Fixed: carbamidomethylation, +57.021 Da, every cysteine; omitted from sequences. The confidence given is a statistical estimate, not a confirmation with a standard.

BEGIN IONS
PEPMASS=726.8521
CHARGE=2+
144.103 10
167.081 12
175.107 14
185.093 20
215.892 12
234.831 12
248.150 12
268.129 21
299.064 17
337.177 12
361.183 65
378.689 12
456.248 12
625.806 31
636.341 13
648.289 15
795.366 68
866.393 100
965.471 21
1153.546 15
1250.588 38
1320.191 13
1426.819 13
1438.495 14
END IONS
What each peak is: 361.183 = y3 +GER, 648.289 = y6 +TAD, 795.366 = y7 +F, 866.393 = y8 +A, 965.471 = y9 +V, 1153.546 = y11 +ST, 1250.588 = y12 +P, 625.806 = y12++, 185.093 = b2-H2O, 175.107 = a2, 456.248 = int. PSTVA
Proposed peptide: TTPSTVAFTADGER
ID confidence: 99%
Modified residues: none
Formula: C61H97N17O24
Theoretical neutral mass: 1451.6892 Da
Matched intensity: 70%
Cleavages seen: 7 of 13
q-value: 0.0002
Protein: Heat shock protein hsp-6 (hsp-6, P11141)
Protein positions: 64-77
Protein's organism: Caenorhabditis elegans
Precursor neutral mass: 1451.690 Da
Order taken from the database: S4-T5, T9-D11, G12-R14

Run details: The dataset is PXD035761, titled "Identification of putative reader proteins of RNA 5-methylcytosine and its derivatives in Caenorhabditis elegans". The origin of the sample is Caenorhabditis elegans. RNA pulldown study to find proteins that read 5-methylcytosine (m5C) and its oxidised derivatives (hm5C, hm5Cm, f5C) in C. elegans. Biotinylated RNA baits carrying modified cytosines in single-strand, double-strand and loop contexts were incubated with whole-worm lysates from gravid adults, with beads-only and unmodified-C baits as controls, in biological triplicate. Conditions of this sample: material: whole worm lysate, RNA bait pulldown; time: gravid adult; medium: NGM plates with E. coli HB101. The protein sample was treated with trypsin for digestion. Measurements were performed with Q Exactive as the instrument. Fragment peaks have been charge-reduced to 1+ wherever their charge could be determined.